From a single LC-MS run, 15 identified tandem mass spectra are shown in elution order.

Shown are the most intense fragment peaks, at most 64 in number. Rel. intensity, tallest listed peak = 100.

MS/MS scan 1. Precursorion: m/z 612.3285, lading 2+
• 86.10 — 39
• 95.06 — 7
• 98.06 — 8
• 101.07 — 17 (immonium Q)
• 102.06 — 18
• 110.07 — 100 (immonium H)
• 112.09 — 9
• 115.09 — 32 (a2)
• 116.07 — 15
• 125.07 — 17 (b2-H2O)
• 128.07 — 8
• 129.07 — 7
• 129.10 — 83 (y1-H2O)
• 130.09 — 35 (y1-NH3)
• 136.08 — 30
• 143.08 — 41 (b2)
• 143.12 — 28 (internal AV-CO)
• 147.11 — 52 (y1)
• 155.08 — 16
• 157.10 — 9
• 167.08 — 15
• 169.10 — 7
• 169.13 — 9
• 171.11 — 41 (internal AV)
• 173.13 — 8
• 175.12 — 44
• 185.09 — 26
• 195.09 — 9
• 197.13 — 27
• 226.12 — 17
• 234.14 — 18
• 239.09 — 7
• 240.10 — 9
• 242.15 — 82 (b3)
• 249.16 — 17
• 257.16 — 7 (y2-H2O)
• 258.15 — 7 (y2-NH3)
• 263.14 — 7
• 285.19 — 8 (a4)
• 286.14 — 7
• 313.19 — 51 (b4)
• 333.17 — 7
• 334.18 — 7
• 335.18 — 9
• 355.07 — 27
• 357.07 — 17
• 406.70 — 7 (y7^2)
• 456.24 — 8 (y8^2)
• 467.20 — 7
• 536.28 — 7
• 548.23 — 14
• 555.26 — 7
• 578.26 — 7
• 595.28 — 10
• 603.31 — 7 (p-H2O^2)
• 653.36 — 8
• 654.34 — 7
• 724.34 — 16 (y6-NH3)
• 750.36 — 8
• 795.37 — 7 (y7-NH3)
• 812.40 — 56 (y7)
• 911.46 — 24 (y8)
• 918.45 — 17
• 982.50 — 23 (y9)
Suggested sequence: AAVAVAQSNHQK
How sure: 90%
Bonds covered: 5 of 11

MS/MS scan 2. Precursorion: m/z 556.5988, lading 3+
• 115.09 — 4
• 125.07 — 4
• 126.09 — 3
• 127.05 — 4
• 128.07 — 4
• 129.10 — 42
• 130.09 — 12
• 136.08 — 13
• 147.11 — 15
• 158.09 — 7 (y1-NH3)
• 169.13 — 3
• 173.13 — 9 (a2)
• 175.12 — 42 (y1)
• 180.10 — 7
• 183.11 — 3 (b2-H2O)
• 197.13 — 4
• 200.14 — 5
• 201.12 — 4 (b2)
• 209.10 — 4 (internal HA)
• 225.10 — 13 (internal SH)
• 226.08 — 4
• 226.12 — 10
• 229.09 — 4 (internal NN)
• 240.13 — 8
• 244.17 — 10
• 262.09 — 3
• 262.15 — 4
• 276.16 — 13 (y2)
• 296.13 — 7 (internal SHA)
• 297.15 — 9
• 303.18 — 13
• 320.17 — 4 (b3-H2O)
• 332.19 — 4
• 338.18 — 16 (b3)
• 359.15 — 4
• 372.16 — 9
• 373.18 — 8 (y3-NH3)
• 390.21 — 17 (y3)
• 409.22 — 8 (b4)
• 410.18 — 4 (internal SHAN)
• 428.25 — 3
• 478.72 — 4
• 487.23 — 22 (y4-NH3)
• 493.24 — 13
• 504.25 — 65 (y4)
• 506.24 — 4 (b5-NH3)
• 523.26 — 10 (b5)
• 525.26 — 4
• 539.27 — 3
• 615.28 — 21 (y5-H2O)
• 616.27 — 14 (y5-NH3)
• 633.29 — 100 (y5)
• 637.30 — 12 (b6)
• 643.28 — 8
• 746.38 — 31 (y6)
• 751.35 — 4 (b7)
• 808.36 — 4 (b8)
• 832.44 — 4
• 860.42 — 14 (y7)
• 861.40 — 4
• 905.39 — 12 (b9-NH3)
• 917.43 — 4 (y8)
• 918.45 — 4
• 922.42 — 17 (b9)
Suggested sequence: ISHANNNGNIENNTR
How sure: 99%
Bonds covered: 13 of 14

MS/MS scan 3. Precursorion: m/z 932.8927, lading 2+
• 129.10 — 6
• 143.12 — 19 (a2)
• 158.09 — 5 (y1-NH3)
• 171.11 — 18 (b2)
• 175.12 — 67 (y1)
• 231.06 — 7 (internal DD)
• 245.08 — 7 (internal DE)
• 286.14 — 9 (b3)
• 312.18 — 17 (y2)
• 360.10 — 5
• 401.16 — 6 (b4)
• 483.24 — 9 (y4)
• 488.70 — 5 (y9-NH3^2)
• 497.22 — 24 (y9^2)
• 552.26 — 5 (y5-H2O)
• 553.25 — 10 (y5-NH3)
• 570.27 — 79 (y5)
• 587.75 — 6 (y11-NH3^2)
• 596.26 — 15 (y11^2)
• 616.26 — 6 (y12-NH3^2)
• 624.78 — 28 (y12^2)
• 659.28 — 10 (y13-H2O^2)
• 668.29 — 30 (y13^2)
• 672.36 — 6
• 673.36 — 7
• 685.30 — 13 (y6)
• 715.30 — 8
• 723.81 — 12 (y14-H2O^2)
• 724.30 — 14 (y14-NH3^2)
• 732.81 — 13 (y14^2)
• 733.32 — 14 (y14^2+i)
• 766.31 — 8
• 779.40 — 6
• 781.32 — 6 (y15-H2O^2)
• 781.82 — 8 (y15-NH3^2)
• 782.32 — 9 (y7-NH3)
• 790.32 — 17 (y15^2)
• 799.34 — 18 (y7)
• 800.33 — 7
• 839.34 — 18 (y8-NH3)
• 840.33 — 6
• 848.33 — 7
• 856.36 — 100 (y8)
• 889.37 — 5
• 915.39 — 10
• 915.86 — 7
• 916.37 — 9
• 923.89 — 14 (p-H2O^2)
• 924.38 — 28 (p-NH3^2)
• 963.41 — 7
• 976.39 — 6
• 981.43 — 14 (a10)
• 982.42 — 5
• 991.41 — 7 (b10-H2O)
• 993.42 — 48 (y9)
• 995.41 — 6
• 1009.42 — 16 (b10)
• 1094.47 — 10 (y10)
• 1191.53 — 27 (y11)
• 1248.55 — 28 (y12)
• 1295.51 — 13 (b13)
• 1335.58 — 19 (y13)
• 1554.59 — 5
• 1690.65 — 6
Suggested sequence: GLDDESGPTHGNDSGNHR
How sure: 99%
Bonds covered: 15 of 17

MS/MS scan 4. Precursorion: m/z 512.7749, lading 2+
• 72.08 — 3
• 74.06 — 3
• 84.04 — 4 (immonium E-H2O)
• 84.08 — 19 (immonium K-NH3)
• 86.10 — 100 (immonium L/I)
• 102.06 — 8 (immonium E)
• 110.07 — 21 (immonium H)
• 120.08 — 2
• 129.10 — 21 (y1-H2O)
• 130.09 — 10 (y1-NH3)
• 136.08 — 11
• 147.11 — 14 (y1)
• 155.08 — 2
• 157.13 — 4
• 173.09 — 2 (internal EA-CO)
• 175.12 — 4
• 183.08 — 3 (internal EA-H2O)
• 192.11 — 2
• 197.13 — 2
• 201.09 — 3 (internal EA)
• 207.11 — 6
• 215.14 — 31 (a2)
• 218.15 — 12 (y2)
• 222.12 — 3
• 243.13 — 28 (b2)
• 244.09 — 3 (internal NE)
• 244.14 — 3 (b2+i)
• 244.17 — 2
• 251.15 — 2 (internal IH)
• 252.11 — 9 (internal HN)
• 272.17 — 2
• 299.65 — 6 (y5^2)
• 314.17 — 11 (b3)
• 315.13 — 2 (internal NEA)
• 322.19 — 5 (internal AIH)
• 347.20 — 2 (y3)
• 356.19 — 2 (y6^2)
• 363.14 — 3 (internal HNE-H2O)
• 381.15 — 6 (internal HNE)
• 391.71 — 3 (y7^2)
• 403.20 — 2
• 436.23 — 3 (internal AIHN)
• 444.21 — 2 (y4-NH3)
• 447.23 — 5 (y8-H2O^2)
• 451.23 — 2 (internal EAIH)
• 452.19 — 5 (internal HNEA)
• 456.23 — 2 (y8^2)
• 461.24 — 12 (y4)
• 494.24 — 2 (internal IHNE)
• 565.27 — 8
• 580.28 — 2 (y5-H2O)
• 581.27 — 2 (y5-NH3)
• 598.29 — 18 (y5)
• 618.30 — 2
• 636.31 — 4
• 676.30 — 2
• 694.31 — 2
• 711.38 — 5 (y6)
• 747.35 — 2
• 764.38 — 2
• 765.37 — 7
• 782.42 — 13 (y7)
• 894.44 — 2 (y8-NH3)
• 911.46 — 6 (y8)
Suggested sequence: IEAIHNEAK
How sure: 99%
Bonds covered: 8 of 8

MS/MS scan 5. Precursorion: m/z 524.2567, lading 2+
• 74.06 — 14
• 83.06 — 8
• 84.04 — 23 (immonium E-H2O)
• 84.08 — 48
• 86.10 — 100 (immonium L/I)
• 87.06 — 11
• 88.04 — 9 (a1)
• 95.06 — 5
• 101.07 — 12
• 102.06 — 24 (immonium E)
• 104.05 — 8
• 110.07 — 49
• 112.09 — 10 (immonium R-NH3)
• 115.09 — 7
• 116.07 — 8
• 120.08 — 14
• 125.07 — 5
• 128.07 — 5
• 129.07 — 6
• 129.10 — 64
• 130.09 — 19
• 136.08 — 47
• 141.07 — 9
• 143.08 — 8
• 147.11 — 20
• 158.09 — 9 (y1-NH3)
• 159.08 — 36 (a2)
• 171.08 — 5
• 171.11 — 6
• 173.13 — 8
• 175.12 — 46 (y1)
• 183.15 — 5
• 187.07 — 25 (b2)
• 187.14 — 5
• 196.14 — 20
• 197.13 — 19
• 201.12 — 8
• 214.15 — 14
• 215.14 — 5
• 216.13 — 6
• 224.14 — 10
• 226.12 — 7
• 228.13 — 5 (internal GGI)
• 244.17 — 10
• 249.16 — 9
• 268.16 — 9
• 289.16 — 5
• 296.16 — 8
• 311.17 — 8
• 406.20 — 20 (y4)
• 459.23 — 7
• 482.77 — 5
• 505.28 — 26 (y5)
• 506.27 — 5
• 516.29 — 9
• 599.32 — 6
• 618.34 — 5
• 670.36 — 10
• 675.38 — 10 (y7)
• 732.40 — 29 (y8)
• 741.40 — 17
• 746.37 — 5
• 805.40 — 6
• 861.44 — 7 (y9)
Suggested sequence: DAEGGIVSSGR
How sure: 99%
Bonds covered: 6 of 10

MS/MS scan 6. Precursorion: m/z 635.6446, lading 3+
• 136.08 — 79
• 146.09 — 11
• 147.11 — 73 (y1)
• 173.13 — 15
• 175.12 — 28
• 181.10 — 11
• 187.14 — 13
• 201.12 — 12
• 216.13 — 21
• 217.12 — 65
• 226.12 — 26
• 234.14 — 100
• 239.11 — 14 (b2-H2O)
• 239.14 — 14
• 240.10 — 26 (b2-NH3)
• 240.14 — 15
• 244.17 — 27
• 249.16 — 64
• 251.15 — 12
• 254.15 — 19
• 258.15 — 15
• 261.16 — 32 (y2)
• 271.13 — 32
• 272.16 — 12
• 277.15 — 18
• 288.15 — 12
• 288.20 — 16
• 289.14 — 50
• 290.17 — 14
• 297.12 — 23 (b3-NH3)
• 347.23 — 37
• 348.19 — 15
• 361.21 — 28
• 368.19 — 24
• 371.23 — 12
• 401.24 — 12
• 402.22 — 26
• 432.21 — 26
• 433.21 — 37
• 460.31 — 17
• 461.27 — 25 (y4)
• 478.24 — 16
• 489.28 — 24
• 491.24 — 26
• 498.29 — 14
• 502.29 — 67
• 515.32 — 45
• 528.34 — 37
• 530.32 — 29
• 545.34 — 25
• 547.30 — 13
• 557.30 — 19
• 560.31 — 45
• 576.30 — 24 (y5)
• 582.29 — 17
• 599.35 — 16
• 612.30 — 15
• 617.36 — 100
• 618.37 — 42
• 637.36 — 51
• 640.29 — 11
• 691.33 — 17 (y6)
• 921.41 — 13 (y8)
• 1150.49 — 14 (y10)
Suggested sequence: QQGVTIKNDTEDDSINK
How sure: 90%
Bonds covered: 7 of 16

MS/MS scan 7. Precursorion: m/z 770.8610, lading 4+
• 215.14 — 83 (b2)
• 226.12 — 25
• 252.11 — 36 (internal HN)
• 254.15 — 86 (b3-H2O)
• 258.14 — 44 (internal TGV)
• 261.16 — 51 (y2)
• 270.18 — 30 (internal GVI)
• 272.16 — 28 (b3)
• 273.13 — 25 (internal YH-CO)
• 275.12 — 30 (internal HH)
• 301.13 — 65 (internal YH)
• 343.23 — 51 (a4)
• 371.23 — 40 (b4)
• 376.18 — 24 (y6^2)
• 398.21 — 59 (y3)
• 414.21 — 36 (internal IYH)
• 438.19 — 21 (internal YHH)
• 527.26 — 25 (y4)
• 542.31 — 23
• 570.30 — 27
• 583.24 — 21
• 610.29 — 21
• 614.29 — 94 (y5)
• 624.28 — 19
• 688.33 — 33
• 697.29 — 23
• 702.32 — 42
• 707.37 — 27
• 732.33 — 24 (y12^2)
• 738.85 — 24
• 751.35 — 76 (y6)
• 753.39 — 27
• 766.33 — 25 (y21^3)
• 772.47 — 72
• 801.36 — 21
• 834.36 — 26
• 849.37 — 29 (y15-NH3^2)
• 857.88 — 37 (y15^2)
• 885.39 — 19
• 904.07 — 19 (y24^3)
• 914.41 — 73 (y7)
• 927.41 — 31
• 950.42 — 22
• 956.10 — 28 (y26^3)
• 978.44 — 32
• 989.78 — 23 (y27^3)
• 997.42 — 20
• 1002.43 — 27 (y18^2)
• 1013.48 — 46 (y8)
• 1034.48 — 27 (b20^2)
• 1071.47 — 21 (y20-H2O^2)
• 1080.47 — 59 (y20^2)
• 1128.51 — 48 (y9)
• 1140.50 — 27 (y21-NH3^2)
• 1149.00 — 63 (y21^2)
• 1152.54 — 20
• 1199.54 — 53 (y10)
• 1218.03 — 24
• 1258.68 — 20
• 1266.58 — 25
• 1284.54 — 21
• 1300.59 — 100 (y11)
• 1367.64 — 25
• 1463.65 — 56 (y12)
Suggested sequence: LTGVIYHHGVSSDGGHYTADVYHSEHNK
How sure: 99%
Bonds covered: 19 of 27

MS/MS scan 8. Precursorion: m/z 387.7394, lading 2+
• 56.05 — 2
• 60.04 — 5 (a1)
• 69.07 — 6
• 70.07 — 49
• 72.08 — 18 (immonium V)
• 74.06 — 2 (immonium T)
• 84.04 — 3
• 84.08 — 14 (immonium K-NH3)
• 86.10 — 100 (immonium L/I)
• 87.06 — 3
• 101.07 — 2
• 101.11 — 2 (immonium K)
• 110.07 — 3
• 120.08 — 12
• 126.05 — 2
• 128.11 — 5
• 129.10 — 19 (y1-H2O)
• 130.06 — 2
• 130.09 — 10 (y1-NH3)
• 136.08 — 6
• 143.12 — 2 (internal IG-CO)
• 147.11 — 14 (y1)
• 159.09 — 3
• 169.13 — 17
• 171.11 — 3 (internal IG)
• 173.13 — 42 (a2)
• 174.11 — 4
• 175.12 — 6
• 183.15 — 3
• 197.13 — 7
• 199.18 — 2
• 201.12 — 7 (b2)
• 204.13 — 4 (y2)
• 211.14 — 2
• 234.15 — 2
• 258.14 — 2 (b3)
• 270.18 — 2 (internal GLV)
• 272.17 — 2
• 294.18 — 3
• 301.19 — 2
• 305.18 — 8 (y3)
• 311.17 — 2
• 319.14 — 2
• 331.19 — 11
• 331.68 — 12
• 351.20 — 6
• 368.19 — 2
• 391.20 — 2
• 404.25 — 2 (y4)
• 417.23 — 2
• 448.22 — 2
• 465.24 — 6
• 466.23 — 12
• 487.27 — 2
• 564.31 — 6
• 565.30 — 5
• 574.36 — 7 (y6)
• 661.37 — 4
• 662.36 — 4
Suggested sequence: SIGLVTGK
How sure: 99%
Bonds covered: 6 of 7

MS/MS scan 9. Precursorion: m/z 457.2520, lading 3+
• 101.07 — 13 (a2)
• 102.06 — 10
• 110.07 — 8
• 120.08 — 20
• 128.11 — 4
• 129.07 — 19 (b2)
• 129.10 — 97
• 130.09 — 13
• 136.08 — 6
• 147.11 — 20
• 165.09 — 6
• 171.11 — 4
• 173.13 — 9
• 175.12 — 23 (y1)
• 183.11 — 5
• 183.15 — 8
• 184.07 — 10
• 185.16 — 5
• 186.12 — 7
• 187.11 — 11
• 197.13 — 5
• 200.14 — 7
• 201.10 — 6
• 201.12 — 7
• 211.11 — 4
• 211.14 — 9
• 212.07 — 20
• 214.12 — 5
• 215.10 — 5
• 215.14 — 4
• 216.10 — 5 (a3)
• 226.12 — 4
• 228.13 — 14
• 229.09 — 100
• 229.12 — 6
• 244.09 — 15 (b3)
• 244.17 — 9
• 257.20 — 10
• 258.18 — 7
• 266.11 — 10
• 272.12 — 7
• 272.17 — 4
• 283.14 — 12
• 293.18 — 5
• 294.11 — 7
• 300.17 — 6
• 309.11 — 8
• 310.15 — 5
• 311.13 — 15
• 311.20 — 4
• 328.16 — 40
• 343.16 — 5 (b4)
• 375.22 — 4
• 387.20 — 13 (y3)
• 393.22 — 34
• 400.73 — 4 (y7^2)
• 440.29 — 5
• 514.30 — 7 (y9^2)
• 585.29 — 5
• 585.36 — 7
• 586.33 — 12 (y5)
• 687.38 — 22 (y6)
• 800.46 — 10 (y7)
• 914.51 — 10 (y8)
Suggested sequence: AGDVLNLTAKPDR
How sure: 99%
Bonds covered: 9 of 12

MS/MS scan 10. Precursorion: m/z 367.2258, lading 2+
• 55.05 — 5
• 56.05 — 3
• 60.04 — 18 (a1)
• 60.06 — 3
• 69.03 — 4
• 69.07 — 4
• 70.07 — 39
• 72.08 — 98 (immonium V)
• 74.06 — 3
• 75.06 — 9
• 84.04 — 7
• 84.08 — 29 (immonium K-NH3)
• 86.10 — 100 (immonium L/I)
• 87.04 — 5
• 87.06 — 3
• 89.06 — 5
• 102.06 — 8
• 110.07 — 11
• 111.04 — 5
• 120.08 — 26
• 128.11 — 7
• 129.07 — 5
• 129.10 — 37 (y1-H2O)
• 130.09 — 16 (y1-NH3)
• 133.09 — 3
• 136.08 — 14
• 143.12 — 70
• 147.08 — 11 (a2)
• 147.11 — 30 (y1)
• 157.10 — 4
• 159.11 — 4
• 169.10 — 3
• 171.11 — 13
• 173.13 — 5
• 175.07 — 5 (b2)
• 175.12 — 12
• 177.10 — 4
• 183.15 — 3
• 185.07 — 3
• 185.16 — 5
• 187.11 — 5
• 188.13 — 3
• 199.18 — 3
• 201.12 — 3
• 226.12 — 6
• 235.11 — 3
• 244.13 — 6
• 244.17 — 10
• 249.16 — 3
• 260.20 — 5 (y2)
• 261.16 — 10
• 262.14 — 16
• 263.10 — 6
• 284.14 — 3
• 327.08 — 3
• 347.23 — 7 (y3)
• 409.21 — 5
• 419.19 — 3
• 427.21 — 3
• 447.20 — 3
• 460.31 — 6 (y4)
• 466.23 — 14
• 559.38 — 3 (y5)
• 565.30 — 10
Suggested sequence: SSVLSLK
How sure: 98%
Bonds covered: 5 of 6

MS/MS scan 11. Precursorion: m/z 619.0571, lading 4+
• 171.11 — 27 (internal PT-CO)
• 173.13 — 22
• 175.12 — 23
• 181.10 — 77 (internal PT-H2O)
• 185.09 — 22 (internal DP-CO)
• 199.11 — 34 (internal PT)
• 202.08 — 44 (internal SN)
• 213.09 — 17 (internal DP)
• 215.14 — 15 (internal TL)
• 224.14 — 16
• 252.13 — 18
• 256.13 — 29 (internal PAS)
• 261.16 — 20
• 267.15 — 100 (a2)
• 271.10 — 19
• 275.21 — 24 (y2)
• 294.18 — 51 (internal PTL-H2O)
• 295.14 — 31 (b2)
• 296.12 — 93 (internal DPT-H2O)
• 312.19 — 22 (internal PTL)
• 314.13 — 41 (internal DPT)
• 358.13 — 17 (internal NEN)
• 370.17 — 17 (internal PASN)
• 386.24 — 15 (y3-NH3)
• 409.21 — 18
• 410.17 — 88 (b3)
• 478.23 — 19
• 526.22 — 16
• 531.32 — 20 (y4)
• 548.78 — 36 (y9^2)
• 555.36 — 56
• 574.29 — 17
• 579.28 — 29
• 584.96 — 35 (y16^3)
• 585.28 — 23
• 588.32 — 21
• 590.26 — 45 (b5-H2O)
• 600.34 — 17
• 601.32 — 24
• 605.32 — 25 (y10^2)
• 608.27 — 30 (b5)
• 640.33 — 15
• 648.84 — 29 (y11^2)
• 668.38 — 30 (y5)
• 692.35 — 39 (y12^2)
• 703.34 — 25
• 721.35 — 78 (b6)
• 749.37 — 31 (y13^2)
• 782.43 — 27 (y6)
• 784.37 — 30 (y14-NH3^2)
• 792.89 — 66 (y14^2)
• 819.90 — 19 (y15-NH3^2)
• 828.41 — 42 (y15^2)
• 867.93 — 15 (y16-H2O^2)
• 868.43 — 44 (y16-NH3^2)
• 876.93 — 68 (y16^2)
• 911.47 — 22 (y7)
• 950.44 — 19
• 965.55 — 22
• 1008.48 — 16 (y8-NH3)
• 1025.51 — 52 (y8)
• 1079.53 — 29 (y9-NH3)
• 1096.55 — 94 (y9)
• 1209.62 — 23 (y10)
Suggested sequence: FFDPTLPASNSSIANENHQQKK
How sure: 99%
Bonds covered: 17 of 21

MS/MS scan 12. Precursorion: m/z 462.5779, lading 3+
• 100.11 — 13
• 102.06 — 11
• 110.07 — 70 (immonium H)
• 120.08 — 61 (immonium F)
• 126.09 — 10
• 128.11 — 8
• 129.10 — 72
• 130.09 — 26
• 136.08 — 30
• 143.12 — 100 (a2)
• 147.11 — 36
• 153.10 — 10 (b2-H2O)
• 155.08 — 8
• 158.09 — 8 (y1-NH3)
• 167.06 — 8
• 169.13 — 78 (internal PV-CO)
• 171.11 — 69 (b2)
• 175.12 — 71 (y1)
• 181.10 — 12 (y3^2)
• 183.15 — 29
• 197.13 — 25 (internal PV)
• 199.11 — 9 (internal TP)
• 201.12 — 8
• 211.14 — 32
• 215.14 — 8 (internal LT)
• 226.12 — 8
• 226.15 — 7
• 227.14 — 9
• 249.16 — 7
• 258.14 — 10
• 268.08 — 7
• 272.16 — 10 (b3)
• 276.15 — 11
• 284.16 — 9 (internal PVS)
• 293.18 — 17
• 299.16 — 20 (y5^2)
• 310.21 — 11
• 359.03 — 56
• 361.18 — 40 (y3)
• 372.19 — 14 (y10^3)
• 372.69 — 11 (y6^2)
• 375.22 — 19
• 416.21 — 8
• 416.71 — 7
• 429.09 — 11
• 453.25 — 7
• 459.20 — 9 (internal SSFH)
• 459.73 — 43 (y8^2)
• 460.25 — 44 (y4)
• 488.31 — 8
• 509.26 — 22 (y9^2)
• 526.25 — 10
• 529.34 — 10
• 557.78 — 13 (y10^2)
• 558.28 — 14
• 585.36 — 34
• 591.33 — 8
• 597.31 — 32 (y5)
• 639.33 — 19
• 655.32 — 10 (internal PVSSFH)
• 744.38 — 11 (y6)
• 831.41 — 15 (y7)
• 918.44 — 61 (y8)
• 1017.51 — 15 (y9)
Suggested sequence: GLTPVSSFHVADR
How sure: 99%
Bonds covered: 10 of 12

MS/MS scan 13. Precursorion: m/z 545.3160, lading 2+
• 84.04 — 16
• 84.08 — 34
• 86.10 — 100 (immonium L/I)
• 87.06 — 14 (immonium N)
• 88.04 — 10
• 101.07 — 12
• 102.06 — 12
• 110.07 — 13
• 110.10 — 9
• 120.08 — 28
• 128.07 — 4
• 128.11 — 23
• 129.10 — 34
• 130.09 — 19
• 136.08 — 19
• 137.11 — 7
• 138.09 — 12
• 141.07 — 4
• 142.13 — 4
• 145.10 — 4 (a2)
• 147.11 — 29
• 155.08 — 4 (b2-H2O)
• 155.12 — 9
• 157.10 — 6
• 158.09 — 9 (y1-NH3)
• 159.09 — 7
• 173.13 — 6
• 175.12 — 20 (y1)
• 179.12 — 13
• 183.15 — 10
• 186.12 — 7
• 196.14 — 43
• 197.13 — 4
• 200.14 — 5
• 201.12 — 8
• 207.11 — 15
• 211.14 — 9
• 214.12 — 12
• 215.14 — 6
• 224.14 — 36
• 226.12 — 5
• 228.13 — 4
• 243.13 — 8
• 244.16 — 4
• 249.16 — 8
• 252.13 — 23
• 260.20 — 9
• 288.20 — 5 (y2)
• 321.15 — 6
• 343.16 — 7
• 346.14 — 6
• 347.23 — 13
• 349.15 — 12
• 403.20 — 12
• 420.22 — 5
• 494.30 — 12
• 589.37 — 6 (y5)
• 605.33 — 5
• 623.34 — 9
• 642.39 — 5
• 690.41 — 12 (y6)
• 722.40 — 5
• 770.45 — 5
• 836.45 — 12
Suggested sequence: ATNLTTSLLR
How sure: 90%
Bonds covered: 4 of 9

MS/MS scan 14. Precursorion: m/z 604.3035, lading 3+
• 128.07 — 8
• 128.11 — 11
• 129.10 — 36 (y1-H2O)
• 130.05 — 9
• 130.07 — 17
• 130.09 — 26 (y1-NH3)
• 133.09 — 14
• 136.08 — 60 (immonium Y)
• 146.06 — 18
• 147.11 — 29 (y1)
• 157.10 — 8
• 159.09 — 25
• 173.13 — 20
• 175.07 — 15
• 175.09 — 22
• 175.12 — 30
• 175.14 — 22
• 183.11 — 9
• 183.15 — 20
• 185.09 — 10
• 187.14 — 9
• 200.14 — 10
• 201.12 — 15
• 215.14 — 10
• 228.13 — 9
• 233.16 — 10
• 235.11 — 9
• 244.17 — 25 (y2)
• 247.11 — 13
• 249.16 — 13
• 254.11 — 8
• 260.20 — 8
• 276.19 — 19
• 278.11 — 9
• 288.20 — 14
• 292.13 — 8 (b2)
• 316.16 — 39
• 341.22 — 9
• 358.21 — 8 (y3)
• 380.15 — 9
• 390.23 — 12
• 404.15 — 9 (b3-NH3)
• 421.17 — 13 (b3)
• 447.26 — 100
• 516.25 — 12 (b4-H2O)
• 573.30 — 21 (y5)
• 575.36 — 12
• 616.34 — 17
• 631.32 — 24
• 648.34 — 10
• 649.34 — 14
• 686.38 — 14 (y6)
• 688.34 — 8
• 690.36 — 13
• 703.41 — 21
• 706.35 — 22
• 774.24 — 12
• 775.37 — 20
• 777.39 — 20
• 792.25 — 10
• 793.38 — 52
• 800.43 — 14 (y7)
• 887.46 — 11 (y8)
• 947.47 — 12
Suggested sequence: QYELYNLSNLTNNPK
How sure: 99%
Bonds covered: 9 of 14

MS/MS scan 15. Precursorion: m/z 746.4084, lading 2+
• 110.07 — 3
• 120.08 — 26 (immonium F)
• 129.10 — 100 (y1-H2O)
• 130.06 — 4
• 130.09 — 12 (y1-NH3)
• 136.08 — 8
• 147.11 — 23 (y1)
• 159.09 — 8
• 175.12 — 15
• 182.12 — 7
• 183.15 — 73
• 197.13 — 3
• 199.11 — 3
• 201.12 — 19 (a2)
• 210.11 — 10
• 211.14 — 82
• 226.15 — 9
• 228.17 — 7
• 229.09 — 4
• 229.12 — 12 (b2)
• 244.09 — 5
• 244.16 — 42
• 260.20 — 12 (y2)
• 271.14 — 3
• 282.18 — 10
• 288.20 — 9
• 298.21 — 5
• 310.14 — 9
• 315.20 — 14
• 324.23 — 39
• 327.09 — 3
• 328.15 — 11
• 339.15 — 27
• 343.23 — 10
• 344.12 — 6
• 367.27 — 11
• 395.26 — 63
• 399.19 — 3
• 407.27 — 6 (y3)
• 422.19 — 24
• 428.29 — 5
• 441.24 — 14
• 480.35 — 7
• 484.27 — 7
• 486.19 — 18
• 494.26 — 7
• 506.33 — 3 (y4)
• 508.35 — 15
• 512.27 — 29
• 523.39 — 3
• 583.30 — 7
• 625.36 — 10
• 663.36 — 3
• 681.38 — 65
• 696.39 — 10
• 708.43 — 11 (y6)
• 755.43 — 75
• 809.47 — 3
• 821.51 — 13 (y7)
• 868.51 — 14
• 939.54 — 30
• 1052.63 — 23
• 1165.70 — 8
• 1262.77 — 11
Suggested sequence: VENNDVITTVFIK
How sure: 90%
Bonds covered: 7 of 12
Looks chimeric with: KVPLIAIPTELAPK (2+), giving b2 228.17, y2 244.16, y3 315.20, y4 428.29, y7 755.43, y8 868.51, y9 939.54, y10 1052.63, y12 1262.77

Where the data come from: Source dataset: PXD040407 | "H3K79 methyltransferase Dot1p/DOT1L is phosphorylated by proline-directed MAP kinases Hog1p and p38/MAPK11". The sample comes from Saccharomyces cerevisiae. The study maps sites on the H3K79 methyltransferase Dot1p that are phosphorylated by the MAP kinase Hog1p, using in vitro kinase assays with dead-kinase controls (Hog1p-K52R, Hog1p-D144A) to rule out co-purified kinases. This entry holds one run: Dot1p purified from a yeast hog1 slt2 double-knockout strain. Peptides analysed by nano-LC-MS/MS with HCD on an Orbitrap (Q Exactive). Conditions of this sample: material: purified Dot1p protein (gel band). Protein cleavage by trypsin. The mass spectrometer was Q Exactive HF.